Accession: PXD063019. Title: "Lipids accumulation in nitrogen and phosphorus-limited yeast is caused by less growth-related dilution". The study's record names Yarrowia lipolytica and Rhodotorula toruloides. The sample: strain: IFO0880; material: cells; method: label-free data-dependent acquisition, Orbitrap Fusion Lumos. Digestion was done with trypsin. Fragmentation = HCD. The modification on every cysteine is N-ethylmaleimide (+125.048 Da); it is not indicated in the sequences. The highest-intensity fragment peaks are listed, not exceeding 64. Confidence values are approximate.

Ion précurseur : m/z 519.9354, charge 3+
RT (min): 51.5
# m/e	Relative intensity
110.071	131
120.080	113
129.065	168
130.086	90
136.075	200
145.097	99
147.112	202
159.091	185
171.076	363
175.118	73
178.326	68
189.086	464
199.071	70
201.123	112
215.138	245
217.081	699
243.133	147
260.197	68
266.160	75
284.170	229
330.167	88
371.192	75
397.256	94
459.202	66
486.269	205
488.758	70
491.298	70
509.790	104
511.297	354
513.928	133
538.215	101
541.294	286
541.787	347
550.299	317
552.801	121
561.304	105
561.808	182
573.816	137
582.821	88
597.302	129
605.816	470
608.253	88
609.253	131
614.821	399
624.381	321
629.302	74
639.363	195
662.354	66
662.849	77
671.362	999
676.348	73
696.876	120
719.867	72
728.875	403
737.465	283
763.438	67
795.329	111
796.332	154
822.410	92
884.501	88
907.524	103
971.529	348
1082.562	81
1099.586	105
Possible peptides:
* TDLEQSM[+15.9949]LLNLHK, near certain
Modifications: oxidation on M7
Precursor error: -1.6 ppm
Explained intensity: 71%
Backbone bonds with an ion: 12 of 12
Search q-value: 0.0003
Residues whose order the peaks leave open: none
Ions assigned:
110.071  imm(H)
130.086  y(1)-NH3
147.112  y(1)
189.086  a(2)
199.071  b(2)-H2O
215.138  internal LE-CO
217.081  b(2)
243.133  internal LE
266.160  y(2)-H2O
284.170  y(2)
330.167  b(3)
371.192  internal LEQ
397.256  y(3)
486.269  y(8)^2
511.297  y(4)
513.928  precursor-H2O^3
541.294  y(9)-H2O^2
541.787  y(9)-NH3^2
550.299  y(9)^2
582.821  y(10)-CH4SO^2
605.816  y(10)-H2O^2
614.821  y(10)^2
624.381  y(5)
639.363  y(11)-CH4SO^2
662.354  y(11)-H2O^2
662.849  y(11)-NH3^2
671.362  y(11)^2
696.876  y(12)-CH4SO^2
719.867  y(12)-H2O^2
728.875  y(12)^2
737.465  y(6)
884.501  y(7)
971.529  y(8)
1082.562  y(9)-NH3
1099.586  y(9)